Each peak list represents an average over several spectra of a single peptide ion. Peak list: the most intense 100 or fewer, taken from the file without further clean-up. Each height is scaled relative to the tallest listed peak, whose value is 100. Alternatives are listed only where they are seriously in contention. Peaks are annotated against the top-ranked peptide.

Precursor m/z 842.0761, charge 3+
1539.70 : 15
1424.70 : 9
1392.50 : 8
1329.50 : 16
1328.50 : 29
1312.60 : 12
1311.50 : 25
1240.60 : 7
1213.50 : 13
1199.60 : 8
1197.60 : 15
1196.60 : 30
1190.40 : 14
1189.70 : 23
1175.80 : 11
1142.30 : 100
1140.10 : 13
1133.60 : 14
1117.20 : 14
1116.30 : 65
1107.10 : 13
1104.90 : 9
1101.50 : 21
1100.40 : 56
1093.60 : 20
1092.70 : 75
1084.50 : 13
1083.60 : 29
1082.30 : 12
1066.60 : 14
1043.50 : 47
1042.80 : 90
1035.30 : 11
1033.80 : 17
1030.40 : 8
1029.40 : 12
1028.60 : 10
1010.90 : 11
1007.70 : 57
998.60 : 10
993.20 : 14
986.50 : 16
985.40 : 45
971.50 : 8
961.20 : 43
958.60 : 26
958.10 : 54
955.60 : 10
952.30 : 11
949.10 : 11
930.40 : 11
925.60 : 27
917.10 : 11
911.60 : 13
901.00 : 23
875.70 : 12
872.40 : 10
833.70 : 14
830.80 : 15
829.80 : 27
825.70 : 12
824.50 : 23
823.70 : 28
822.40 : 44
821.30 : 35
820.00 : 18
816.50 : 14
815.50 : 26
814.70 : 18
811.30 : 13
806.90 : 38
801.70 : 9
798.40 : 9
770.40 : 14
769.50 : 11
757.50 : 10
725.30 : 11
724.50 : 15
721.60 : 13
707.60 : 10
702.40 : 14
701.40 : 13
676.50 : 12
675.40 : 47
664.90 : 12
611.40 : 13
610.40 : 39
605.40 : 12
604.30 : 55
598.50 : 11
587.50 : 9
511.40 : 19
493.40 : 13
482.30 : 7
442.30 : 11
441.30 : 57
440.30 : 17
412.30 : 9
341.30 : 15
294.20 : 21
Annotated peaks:
294.20,y(2)
341.30,b(3)
440.30,b(4)
441.30,y(3)
442.30,y(3) iso1
493.40,y(7)++ or b(5)-H2O
511.40,b(5)
604.30,y(4)
605.40,y(4) iso1
610.40,b(6)
611.40,b(6) iso1
664.90,y(10)++
675.40,y(5)
676.50,y(5) iso1
721.60,y(11)++
724.50,b(7)
770.40,b(14)++
822.40,y(6)
901.00,y(14)++
925.60,b(16)++
958.10,y(15)++
961.20,b(17)++
985.40,y(7)
986.50,y(7) iso1
1007.70,y(16)++
1042.80,b(18)++ or y(17)++
1083.60,b(10)
1084.50,b(10) iso1
1092.70,y(18)++
1100.40,y(8)
1101.50,y(8) iso1
1116.30,b(19)++
1142.30,y(19)++
1189.70,b(20)++
1196.60,b(11) or y(9)-NH3
1213.50,y(9)
1328.50,y(10)
1329.50,y(10) iso1
1424.70,b(13)
Rank 1: IQVVAVNDPFIDLDYM[+15.9949]AYM[+15.9949]FK
Confidence: 99%
Modified residues: oxidation on M16 and oxidation on M19
Formula: C117H174N24O34S2
Theoretical neutral mass: 2523.2066 Da
Order taken from the database: I1-Q2, D8-F10

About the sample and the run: The sample derives from Schizosaccharomyces pombe. MS2 fragmentation method: CID. Fragment masses are of low resolution, good to about 0.5 m/z.